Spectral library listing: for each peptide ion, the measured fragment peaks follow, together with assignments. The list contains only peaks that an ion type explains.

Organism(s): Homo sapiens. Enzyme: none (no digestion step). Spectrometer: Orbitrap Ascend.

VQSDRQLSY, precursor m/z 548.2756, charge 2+
mass = 868.417; abundance = 100; assignment = y7
mass = 182.081; abundance = 43; assignment = y1
mass = 136.076; abundance = 40; assignment = immonium Y
mass = 914.468; abundance = 33; assignment = b8
mass = 827.438; abundance = 23; assignment = b7
mass = 269.114; abundance = 13; assignment = y2
mass = 211.108; abundance = 12; assignment = b2-NH3
mass = 714.356; abundance = 10; assignment = b6
mass = 996.475; abundance = 9; assignment = y8
mass = 228.135; abundance = 8; assignment = b2
mass = 896.459; abundance = 8; assignment = b8-H2O
mass = 978.463; abundance = 8; assignment = y8-H2O
mass = 457.738; abundance = 8; assignment = b8²⁺
mass = 979.452; abundance = 7; assignment = y8-NH3
mass = 448.734; abundance = 7; assignment = b8-H2O²⁺
mass = 666.361; abundance = 6; assignment = y5
mass = 850.403; abundance = 4; assignment = y7-H2O
Confidence: 99%

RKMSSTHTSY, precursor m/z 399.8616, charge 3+
mass = 800.420; abundance = 100; assignment = a7
mass = 828.423; abundance = 87; assignment = b7
mass = 911.451; abundance = 63; assignment = b8-H2O
mass = 136.076; abundance = 52; assignment = immonium Y
mass = 998.483; abundance = 42; assignment = b9-H2O
mass = 182.081; abundance = 38; assignment = y1
mass = 929.463; abundance = 25; assignment = b8
mass = 110.071; abundance = 24; assignment = immonium H
mass = 810.407; abundance = 22; assignment = b7-H2O
mass = 1016.497; abundance = 20; assignment = b9
mass = 269.113; abundance = 19; assignment = y2
mass = 285.204; abundance = 15; assignment = b2
mass = 1197.572; abundance = 11; assignment = precursor
mass = 239.115; abundance = 7; assignment = int. TH
mass = 171.077; abundance = 7; assignment = int. ST-H2O
mass = 691.358; abundance = 6; assignment = b6
mass = 199.621; abundance = 6; assignment = b3-H2O²⁺
mass = 208.626; abundance = 6; assignment = b3²⁺
mass = 673.346; abundance = 5; assignment = b6-H2O
mass = 189.088; abundance = 5; assignment = int. ST
mass = 161.092; abundance = 5; assignment = int. ST-CO
mass = 251.103; abundance = 4; assignment = y2-H2O
mass = 416.244; abundance = 4; assignment = b3
mass = 268.178; abundance = 4; assignment = b2-NH3
mass = 221.103; abundance = 4; assignment = int. TH-H2O
mass = 503.274; abundance = 3; assignment = b4
Confidence: 99%

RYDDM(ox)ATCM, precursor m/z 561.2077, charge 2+
mass = 253.068; abundance = 100; assignment = y2
mass = 136.076; abundance = 96; assignment = immonium Y
mass = 550.229; abundance = 75; assignment = b4
mass = 435.176; abundance = 67; assignment = b7²⁺
mass = 768.297; abundance = 60; assignment = b6
mass = 477.673; abundance = 51; assignment = b8-H2O²⁺
mass = 740.299; abundance = 46; assignment = a6
mass = 150.059; abundance = 38; assignment = y1
mass = 349.134; abundance = 34; assignment = b5²⁺
Confidence: 99%

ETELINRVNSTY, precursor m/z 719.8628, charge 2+
mass = 853.418; abundance = 100; assignment = y7
mass = 966.504; abundance = 88; assignment = y8
mass = 1079.589; abundance = 44; assignment = y9
mass = 1069.564; abundance = 40; assignment = b9
mass = 1208.631; abundance = 36; assignment = y10
mass = 136.076; abundance = 32; assignment = immonium Y
mass = 342.131; abundance = 30; assignment = b3-H2O
mass = 937.509; abundance = 27; assignment = b8-H2O
mass = 955.526; abundance = 26; assignment = b8
mass = 1051.555; abundance = 25; assignment = b9-H2O
mass = 182.081; abundance = 24; assignment = y1
mass = 360.141; abundance = 21; assignment = b3
mass = 856.451; abundance = 18; assignment = b7
mass = 455.215; abundance = 18; assignment = b4-H2O
mass = 283.129; abundance = 17; assignment = y2
mass = 739.370; abundance = 15; assignment = y6
mass = 1156.602; abundance = 14; assignment = b10
mass = 1138.588; abundance = 13; assignment = b10-H2O
mass = 473.224; abundance = 12; assignment = b4
mass = 213.087; abundance = 12; assignment = b2-H2O
mass = 568.297; abundance = 12; assignment = b5-H2O
mass = 231.098; abundance = 11; assignment = b2
mass = 1257.646; abundance = 11; assignment = b11
mass = 836.395; abundance = 10; assignment = y7-NH3
mass = 243.135; abundance = 9; assignment = int. EL
mass = 265.119; abundance = 8; assignment = y2-H2O
mass = 838.437; abundance = 7; assignment = b7-H2O
mass = 949.481; abundance = 7; assignment = y8-NH3
mass = 835.408; abundance = 7; assignment = y7-H2O
mass = 352.152; abundance = 6; assignment = y3-H2O
Confidence: 99%